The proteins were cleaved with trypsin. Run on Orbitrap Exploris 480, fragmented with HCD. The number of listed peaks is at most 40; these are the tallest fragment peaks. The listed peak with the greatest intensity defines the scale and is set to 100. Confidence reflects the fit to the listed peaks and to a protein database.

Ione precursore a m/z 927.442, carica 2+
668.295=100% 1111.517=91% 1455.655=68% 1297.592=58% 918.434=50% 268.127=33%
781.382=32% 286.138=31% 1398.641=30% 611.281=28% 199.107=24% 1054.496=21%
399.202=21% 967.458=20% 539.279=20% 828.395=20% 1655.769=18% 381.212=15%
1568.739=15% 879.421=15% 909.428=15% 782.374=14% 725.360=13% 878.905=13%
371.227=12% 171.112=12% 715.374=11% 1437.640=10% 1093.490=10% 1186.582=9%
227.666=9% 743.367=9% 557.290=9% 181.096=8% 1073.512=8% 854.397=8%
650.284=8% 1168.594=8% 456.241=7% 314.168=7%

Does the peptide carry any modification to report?
No, none to report.

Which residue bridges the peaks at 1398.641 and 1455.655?
The separation is 57.014, consistent with glycine (G) at residue mass 57.021.

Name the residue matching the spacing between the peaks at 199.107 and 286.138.
The observed gap, 87.031, agrees with the residue mass of serine (S), 87.032.

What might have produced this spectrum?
{"PTSLGTWGSWIGPDHDK": "confident, 99%"}

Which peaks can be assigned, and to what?
399.20: y3; 611.28: y5; 668.30: y6; 781.38: y7; 967.46: y8; 1054.50: y9; 1111.52: y10; 1297.59: y11; 1398.64: y12; 1455.66: y13; 1568.74: y14; 1655.77: y15; 828.40: y15++; 878.91: y16++; 199.11: b2; 286.14: b3; 456.24: b5; 557.29: b6; 743.37: b7; 1073.51: b10; 1186.58: b11; 854.40: b16++; 650.28: y6-H2O; 1093.49: y10-H2O; 1437.64: y13-H2O; 181.10: b2-H2O; 268.13: b3-H2O; 381.21: b4-H2O; 539.28: b6-H2O; 725.36: b7-H2O; 782.37: b8-H2O; 1168.59: b11-H2O; 171.11: a2; 715.37: a7; 918.43: precursor-H2O++

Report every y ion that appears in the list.
y3, y5, y6, y7, y8, y9, y10, y11, y12, y13, y14, y15 and y16.

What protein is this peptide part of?
Glucosidase 2 subunit beta (PRKCSH, P14314), residues 443 to 459.